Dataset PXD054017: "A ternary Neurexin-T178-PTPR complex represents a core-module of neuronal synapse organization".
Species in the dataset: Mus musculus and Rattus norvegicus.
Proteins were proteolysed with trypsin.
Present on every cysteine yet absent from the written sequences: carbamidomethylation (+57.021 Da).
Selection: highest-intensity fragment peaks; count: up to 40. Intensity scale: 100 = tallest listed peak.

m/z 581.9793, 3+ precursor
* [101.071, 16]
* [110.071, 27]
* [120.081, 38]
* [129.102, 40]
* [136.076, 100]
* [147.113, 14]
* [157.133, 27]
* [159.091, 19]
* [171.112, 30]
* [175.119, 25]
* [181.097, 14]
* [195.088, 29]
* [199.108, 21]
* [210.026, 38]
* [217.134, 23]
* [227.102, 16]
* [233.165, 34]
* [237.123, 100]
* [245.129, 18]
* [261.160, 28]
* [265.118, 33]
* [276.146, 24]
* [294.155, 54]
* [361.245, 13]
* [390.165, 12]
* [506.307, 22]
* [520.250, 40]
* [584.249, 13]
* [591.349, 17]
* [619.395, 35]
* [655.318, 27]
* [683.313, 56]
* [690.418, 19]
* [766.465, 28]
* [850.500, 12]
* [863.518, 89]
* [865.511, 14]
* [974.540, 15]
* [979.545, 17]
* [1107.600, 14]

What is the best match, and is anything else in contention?
HGVPEYPTPFLAFLR [very high]

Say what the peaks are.
ion	m/z
Imm-H	110.071
Imm-F	120.081
Imm-Y	136.076
PT-CO internal	171.112
y1	175.119
PT-H2O internal	181.097
b2	195.088
PT internal	199.108
PF-CO internal	217.134
PE internal	227.102
FL-CO internal	233.165
PF internal	245.129
FL internal	261.160
b3-H2O	276.146
b3	294.155
PEY internal	390.165
y4	506.307
b5	520.250
y5	619.395
a6	655.318
b6	683.313
y6	766.465
y7	863.518

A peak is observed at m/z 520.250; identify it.
m/z 520.250 is assigned as b5, that is, the first 5 residues (HGVPE), charge 1+.

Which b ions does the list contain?
b2, b3, b5 and b6.

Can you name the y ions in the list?
y1, y4, y5, y6 and y7.

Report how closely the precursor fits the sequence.
Calculation gives m/z 581.9788, hence an error of +0.9 ppm.